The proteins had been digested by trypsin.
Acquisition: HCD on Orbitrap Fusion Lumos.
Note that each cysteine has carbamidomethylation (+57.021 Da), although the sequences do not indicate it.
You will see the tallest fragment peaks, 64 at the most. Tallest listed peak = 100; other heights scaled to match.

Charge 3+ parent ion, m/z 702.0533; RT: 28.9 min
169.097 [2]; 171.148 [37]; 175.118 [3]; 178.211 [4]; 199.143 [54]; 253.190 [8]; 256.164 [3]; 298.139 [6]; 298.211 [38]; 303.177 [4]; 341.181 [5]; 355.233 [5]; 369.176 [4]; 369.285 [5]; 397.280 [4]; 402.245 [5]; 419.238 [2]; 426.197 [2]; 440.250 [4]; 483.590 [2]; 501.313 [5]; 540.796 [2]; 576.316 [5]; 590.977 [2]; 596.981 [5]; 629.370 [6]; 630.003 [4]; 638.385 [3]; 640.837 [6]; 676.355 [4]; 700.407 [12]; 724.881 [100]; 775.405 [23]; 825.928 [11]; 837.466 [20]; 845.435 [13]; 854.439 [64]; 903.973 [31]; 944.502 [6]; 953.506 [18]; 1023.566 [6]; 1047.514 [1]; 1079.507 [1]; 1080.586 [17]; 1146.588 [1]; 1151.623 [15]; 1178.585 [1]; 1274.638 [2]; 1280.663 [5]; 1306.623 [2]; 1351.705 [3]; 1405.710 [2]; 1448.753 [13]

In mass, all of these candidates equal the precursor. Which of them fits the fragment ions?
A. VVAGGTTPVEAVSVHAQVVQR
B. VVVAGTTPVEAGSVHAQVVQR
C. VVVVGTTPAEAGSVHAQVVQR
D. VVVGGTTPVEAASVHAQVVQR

C, peptide VVVVGTTPAEAGSVHAQVVQR. b and y ion matches: 11 for A, 19 for B, 27 for C and 14 for D.

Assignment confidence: firm
Annotated peaks: 175.118 is y1, 303.177 is y2, 402.245 is y3, 501.313 is y4, 629.370 is y5, 700.407 is y6, 837.466 is y7, 419.238 is y7++, 1023.566 is y9, 1080.586 is y10, 540.796 is y10++, 1151.623 is y11, 576.316 is y11++, 1280.663 is y12, 640.837 is y12++, 1351.705 is y13, 676.355 is y13++, 1448.753 is y14, 724.881 is y14++, 775.405 is y15++, 825.928 is y16++, 854.439 is y17++, 903.973 is y18++, 953.506 is y19++, 199.143 is b2, 298.211 is b3, 397.280 is b4, 845.435 is y17-H2O++, 944.502 is y19-H2O++, 638.385 is b7-H2O, 171.148 is a2, 369.285 is a4, 169.097 is internal PA, 256.164 is internal VVG, 298.139 is internal PAE, 355.233 is internal VVVG, 369.176 is internal PAEA, 426.197 is internal PAEAG